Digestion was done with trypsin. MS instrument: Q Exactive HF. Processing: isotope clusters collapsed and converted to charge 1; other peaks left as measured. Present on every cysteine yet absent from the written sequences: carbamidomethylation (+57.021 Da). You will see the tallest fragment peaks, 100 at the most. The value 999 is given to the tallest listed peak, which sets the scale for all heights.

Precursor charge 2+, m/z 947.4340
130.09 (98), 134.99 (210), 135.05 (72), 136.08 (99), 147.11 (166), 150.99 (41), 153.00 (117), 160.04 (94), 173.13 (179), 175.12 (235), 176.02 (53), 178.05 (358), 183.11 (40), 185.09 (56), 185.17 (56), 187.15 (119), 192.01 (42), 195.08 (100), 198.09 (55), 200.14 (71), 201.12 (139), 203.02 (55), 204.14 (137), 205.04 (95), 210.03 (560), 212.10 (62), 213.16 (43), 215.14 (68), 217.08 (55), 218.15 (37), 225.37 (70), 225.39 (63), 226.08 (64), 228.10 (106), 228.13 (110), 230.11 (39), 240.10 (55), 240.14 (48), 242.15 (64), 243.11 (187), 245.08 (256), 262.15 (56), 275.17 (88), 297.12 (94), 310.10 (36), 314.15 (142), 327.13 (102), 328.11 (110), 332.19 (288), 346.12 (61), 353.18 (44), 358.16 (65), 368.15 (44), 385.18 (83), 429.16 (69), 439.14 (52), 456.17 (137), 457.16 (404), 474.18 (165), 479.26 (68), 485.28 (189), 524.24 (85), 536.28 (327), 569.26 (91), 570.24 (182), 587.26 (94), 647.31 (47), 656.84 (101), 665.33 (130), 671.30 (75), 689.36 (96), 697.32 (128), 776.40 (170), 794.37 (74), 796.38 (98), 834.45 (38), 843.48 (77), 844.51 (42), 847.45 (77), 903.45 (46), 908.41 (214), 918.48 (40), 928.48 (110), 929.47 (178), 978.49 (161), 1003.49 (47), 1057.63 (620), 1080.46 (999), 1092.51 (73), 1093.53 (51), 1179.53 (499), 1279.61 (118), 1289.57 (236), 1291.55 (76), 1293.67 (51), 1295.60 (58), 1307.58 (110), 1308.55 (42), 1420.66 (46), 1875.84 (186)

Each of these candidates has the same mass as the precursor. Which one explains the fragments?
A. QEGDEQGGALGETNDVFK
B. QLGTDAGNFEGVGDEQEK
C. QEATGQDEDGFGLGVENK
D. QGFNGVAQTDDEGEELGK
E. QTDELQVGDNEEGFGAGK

Choice E (QTDELQVGDNEEGFGAGK).

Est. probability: 0.90
Labelled peaks: y1 = 147.11, y2 = 204.14, y3 = 275.17, y4 = 332.19, y5 = 479.26, y6 = 536.28, y7 = 665.33, y8 = 794.37, y9 = 908.41, y11 = 1080.46, y12 = 1179.53, y13 = 1307.58, y14 = 1420.66, b2 = 230.11, b4 = 474.18, b5 = 587.26, y1-NH3 = 130.09, y7-H2O = 647.31, y13-H2O = 1289.57, b2-H2O = 212.10, b3-H2O = 327.13, b3-NH3 = 328.11, b4-H2O = 456.17, b4-NH3 = 457.16, b5-H2O = 569.26, b5-NH3 = 570.24, b6-H2O = 697.32, b7-H2O = 796.38, int. QV-CO = 200.14, int. TD = 217.08, int. QV = 228.13, int. LQ = 242.15, int. DE = 245.08, int. TDE = 346.12, int. DEL = 358.16